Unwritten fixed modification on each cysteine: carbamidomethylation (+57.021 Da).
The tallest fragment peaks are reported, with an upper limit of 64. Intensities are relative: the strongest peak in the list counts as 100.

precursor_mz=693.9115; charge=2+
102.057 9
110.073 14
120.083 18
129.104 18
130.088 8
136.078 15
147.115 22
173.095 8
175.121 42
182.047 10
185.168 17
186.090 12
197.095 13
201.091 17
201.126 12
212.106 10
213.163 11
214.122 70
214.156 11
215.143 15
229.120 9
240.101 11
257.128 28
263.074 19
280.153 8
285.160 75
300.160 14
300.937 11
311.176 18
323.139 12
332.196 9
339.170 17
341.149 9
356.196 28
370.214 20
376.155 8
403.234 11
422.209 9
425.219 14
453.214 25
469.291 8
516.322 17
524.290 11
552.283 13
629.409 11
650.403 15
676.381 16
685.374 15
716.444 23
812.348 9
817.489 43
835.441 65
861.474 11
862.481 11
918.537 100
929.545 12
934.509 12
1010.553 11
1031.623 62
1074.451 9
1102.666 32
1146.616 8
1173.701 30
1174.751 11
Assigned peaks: 918.54 [y8]; 285.16 [b3]; 214.12 [b2]; 1031.62 [y9]; 817.49 [y7]; 175.12 [y1]; 1102.67 [y10]; 1173.70 [y11]; 356.20 [b4]; 257.13 [int. NAA]; 716.44 [y6]; 370.21 [int. NAAL]; 516.32 [y4]; 339.17 [b4-NH3]; 215.14 [int. LT]; 197.10 [b2-NH3]; 186.09 [int. NA]; 201.13 [int. SI]; 403.23 [y3]; 629.41 [y5]; 229.12 [int. ID]
Possible sequences:
* VNAALTTSILIDR, probability 0.99
Modifications: none
Mass error: +14.9 ppm
Matched intensity: 53%
Backbone bonds with an ion: 10 of 12
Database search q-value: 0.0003
From protein: 5'-methylthioadenosine/S-adenosylhomocysteine nucleosidase (mtnN, A0A1D2L038)
Residues: 53-65
Neutral mass: 1385.808 Da
Residues whose order the peaks leave open: V1-N2, I11-D12

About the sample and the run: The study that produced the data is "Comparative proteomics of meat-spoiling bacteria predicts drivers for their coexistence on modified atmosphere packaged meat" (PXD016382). Digestion enzyme: trypsin. Run on Q Exactive HF-X, fragmented with HCD.